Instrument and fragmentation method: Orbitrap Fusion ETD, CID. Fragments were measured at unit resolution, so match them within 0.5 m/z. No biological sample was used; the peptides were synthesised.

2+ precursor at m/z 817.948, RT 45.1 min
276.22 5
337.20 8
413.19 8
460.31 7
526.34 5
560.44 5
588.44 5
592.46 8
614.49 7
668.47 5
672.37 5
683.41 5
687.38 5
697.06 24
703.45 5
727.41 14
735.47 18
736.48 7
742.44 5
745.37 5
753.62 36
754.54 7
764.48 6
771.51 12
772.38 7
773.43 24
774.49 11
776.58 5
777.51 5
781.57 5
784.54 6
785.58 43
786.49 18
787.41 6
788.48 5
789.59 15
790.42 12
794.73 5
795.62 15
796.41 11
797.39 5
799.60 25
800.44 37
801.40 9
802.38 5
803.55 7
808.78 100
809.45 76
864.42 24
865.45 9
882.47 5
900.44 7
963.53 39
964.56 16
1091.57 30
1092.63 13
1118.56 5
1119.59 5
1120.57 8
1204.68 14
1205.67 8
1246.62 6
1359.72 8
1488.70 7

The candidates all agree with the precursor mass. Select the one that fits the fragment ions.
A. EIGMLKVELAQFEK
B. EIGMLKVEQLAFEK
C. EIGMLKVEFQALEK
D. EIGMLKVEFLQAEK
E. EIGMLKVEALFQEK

EIGMLKVEFQALEK, listed as C. Matched b and y ions: 15 for A, 15 for B, 18 for C, 16 for D and 15 for E.

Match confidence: confident, 99%
What each peak is: 276.22 is y2 +EK, 460.31 is y4 +AL, 735.47 is y6 +FQ, 864.42 is y7 +E, 963.53 is y8 +V, 1091.57 is y9 +K, 1204.68 is y10 +L, 668.47 is y11 2+ +M, 697.06 is y12 2+ +G, 753.62 is y13 2+ +I, 672.37 is b6, 771.51 is b7 +V, 900.44 is b8 +E, 1246.62 is b11 +FQA, 1359.72 is b12 +L, 1488.70 is b13 +E, 413.19 is b4-H2O, 526.34 is b5-H2O, 882.47 is b8-H2O, 808.78 is precursor-H2O 2+, 736.48 is y6 13C, 772.38 is b7 13C, 865.45 is y7 13C, 964.56 is y8 13C, 1092.63 is y9 13C, 1205.67 is y10 13C